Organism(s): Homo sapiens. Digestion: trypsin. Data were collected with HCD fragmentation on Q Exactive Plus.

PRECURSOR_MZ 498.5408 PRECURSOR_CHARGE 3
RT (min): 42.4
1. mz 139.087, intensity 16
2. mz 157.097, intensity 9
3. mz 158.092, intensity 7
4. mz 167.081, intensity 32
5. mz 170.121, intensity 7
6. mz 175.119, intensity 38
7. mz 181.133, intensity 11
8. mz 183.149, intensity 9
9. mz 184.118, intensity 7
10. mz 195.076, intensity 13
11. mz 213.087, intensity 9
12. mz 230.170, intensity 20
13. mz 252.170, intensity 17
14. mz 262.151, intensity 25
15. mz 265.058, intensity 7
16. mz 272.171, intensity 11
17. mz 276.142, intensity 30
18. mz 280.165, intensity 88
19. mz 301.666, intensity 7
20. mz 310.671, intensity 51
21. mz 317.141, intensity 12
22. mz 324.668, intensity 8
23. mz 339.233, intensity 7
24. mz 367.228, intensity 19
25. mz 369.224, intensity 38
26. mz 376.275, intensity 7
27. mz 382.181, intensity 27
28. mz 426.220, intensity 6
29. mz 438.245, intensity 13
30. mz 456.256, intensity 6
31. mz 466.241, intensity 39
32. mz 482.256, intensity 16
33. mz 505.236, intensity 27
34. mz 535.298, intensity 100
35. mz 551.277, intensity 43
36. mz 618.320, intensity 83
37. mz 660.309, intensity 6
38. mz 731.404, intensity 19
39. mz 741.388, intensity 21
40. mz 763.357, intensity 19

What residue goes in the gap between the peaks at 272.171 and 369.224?
Spacing 97.053 -> proline (P), residue mass 97.053.

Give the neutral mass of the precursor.
The calculation (m/z − 1.00728) × 3 returns 1492.601 Da.

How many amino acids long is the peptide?
Number of residues: 10.

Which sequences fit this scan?
(tmt)-HDS(ph)PDPS(ph)PPR
Confidence: 99%
Other contenders: none

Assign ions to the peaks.
158.092 → y1-NH3
175.119 → y1
184.118 → b1(2+)
213.087 → int PD
230.170 → whole tag
265.058 → int S(ph)P
272.171 → y2
276.142 → b3-H3PO4(2+)
317.141 → y5(2+)
324.668 → b4-H3PO4(2+)
339.233 → a1
367.228 → b1
369.224 → y3
382.181 → b5-H3PO4(2+)
438.245 → y4-H3PO4
482.256 → b2
535.298 → y5-H3PO4
551.277 → b3-H3PO4
763.357 → b5-H3PO4